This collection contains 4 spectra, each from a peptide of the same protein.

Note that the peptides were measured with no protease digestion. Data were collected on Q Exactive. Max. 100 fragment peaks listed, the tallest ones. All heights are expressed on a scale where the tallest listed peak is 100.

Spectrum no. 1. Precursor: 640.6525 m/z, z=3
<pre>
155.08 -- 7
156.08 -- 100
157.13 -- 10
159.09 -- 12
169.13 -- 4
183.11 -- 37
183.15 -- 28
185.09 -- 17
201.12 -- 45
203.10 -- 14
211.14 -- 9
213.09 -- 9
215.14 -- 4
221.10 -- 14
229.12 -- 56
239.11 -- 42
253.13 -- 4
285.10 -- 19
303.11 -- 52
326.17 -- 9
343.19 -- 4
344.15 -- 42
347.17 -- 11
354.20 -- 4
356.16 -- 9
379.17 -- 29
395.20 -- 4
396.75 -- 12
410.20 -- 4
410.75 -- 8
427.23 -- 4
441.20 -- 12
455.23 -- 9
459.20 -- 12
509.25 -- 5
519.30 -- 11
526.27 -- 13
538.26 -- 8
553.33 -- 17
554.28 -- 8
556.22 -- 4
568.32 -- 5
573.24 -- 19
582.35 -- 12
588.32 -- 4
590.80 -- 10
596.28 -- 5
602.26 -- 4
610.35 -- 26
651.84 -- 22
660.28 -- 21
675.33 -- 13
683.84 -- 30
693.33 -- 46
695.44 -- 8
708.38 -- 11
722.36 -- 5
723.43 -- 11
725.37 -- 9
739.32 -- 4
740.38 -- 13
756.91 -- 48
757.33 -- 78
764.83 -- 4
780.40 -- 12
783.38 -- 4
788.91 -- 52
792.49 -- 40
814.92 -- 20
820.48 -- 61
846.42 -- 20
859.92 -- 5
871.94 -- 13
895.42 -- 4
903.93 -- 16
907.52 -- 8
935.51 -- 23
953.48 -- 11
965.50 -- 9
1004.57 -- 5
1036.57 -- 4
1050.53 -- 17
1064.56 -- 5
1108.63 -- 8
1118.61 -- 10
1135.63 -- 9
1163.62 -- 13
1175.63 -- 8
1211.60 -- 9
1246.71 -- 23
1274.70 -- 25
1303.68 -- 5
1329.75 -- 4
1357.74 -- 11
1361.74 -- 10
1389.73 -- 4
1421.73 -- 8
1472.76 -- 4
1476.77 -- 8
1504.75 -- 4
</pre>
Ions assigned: y1 (156.08) | y7 (757.33) | b2 (229.12) | y14^2+ (788.91) | y2 (303.11) | y14-CH4SO^2+ (756.91) | y7-CH4SO (693.33) | a2 (201.12) | y2-CH4SO (239.11) | b3 (344.15) | y12^2+ (683.84) | y7^2+ (379.17) | internal PI-CO (183.15) | internal PIWRG (610.35) | y12-CH4SO^2+ (651.84) | y6 (660.28) | y15^2+ (846.42) | y5 (573.24) | y2-H2O (285.10) | b9 (1050.53) | internal PS (185.09) | internal PIWR (553.33) | y16^2+ (903.93) | b10 (1163.62) | y16-CH4SO^2+ (871.94) | y12-NH3^2+ (675.33) | y14^3+ (526.27) | y13^2+ (740.38) | y4 (459.20) | imm(W) (159.09) | y14-NH3^2+ (780.40) | b4 (441.20) | y7-CH4SO^2+ (347.17) | y13-CH4SO^2+ (708.38) | b8 (953.48) | y11^2+ (590.80) | internal DPI (326.17) | internal PI (211.14) | internal PSNGV (455.23) | a10 (1135.63) | internal DP (213.09) | internal PSNG (356.16) | b5 (554.28) | internal GP (155.08) | y6-CH4SO (596.28) | y5-CH4SO (509.25) | internal PSNGVM(ox) (602.26) | y7-H2O (739.32) | y5-NH3 (556.22) | y16-NH3^2+ (895.42) | internal WR (343.19) | y4-CH4SO (395.20)
Leading candidate: LDDPIWRGPLPSNGVM(ox)H
Posterior probability: 99%

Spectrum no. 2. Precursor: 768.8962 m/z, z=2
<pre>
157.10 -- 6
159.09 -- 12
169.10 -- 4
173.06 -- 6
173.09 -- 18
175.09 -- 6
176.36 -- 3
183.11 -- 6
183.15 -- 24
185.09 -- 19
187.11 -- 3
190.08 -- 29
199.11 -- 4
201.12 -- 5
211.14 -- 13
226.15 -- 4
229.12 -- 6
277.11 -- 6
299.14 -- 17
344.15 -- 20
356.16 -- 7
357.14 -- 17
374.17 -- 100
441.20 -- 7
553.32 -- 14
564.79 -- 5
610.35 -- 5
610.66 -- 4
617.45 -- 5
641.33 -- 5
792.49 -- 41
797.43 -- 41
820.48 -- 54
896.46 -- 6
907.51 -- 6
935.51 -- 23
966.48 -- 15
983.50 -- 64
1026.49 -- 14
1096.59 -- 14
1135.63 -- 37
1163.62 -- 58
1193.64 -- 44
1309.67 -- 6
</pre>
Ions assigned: y4 (374.17) | y9 (983.50) | b10 (1163.62) | y11 (1193.64) | y8 (797.43) | a10 (1135.63) | y2 (190.08) | internal PI-CO (183.15) | b3 (344.15) | internal PS (185.09) | y4-NH3 (357.14) | internal PSN (299.14) | y9-NH3 (966.48) | y10 (1096.59) | internal PIWR (553.32) | internal PI (211.14) | imm(W) (159.09) | y4-H2O (356.16) | b4 (441.20) | b7 (896.46) | y3 (277.11) | y2-NH3 (173.06) | b2 (229.12) | internal PS-CO (157.10) | a2 (201.12) | y7 (641.33) | internal PIWRG (610.35)
Leading candidate: LDDPIWRGPLPSNG
Posterior probability: 99%

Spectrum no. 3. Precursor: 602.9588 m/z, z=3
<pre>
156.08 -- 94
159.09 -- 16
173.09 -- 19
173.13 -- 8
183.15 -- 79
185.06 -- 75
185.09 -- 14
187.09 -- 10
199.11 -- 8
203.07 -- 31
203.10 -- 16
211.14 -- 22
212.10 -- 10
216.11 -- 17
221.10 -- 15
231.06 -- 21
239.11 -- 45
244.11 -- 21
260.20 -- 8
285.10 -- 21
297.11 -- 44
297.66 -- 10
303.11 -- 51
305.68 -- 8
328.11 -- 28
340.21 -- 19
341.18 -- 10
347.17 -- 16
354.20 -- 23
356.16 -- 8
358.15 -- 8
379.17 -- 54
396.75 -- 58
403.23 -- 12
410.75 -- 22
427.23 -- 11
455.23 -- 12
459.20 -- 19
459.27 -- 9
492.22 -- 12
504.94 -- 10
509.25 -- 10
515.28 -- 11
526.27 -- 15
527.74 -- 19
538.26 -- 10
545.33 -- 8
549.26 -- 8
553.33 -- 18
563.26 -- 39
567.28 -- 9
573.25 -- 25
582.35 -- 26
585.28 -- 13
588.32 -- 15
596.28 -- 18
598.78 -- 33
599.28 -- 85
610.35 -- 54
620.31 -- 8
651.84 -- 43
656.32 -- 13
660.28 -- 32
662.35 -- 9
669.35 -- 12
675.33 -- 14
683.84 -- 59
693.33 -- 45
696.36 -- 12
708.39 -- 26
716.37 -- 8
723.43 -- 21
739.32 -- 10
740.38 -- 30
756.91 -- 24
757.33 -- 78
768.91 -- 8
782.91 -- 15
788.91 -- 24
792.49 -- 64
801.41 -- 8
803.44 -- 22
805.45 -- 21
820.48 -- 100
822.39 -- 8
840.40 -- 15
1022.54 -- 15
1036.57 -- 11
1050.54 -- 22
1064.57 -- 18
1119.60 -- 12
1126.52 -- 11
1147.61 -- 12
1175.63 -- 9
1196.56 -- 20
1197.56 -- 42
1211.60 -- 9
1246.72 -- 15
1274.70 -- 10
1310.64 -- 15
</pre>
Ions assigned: y1 (156.08) | y7 (757.33) | y12^2+ (683.84) | y7^2+ (379.17) | internal PIWRG (610.35) | y2 (303.11) | y2-CH4SO (239.11) | y7-CH4SO (693.33) | y12-CH4SO^2+ (651.84) | y6 (660.28) | a2 (203.07) | y13^2+ (740.38) | b3 (328.11) | y13-CH4SO^2+ (708.39) | y5 (573.25) | y14-CH4SO^2+ (756.91) | y14^2+ (788.91) | b9 (1050.54) | y2-H2O (285.10) | b2 (231.06) | y4 (459.20) | y6-CH4SO (596.28) | internal PIWR (553.33) | y7-CH4SO^2+ (347.17) | imm(W) (159.09) | y14^3+ (526.27) | b7 (840.40) | a9 (1022.54) | y12-NH3^2+ (675.33) | internal PSNGV (455.23) | y5-CH4SO (509.25) | y7-H2O (739.32) | internal PSNG (356.16) | b7-H2O (822.39)
Leading candidate: DDPIWRGPLPSNGVM(ox)H
Posterior probability: 99%

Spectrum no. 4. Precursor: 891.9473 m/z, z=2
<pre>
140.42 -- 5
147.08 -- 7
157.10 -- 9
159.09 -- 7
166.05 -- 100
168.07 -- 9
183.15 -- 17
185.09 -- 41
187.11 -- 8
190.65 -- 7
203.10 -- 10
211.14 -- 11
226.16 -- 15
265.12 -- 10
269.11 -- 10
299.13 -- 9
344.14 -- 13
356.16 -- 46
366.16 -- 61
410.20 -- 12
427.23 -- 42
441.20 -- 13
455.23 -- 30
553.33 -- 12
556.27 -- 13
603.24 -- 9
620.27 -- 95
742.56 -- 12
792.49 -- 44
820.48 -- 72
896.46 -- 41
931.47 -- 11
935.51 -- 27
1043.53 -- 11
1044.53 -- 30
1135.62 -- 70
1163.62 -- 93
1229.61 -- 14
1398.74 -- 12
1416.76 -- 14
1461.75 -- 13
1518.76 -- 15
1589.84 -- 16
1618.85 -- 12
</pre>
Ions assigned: y1 (166.05) | y6 (620.27) | b10 (1163.62) | a10 (1135.62) | internal PSNG (356.16) | b7 (896.46) | internal PSNGV (455.23) | b14 (1518.76) | y11 (1229.61) | b4 (441.20) | b13 (1461.75) | b3 (344.14) | y6-CH4SO (556.27) | internal PIWR (553.33) | y10 (1043.53) | y2 (265.12) | y6-NH3 (603.24) | internal PSN (299.13) | imm(W) (159.09)
Leading candidate: LDDPIWRGPLPSNGVM(ox)
Posterior probability: 99%

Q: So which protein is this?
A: Cytoplasmic FMR1-interacting protein 1 (Cyfip1, Q7TMB8, Mus musculus).

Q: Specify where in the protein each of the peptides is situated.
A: LDDPIWRGPLPSNG (1104-1117), LDDPIWRGPLPSNGVM (1104-1119), LDDPIWRGPLPSNGVMH (1104-1120), DDPIWRGPLPSNGVMH (1105-1120).

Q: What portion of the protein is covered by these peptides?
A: In residues: 17 of 1253, or 1%.